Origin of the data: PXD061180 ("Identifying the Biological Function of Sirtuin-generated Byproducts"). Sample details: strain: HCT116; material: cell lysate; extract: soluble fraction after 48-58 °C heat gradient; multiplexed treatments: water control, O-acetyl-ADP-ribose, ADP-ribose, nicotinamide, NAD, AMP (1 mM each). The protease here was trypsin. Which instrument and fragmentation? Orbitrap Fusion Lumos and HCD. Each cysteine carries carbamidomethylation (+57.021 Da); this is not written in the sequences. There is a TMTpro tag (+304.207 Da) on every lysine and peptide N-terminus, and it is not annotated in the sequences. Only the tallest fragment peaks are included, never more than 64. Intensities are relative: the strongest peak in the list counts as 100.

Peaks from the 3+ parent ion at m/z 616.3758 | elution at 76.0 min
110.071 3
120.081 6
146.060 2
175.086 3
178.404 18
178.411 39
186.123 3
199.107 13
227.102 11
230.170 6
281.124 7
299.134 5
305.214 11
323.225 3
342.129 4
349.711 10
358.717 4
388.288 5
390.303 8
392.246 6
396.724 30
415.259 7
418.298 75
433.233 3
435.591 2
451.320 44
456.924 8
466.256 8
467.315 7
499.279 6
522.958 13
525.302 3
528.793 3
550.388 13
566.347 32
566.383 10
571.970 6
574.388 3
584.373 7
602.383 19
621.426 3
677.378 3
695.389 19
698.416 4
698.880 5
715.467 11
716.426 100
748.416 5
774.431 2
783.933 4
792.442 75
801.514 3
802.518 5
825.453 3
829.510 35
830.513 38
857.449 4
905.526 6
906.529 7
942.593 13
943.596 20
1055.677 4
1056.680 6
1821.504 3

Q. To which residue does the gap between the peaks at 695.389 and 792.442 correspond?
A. Difference 97.053, in line with proline (P) (residue mass 97.053).

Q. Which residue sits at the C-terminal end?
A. That is lysine (K).

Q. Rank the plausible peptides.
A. IPSNILLPEDK [0.99]

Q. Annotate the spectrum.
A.
- PE-CO internal, 199.107
- PE internal, 227.102
- PSN-H2O internal, 281.124
- PSN internal, 299.134
- tag ion, 305.214
- PED internal, 342.129
- a1+, 390.303
- y4++, 396.724
- b1+, 418.298
- y1+, 451.320
- PSNIL internal, 525.302
- y2+, 566.347
- a3+, 574.388
- b3-H2O+, 584.373
- b3+, 602.383
- y3-H2O+, 677.378
- y3+, 695.389
- b4-H2O+, 698.416
- b4+, 716.426
- y4-H2O+, 774.431
- y4+, 792.442
- a5+, 801.514
- b5+, 829.510
- y5+, 905.526
- y5+ isotope, 906.529
- b6+, 942.593
- b7+, 1055.677

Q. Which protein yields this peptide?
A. Protein MIS12 homolog (MIS12, Q9H081), residues 93 to 103.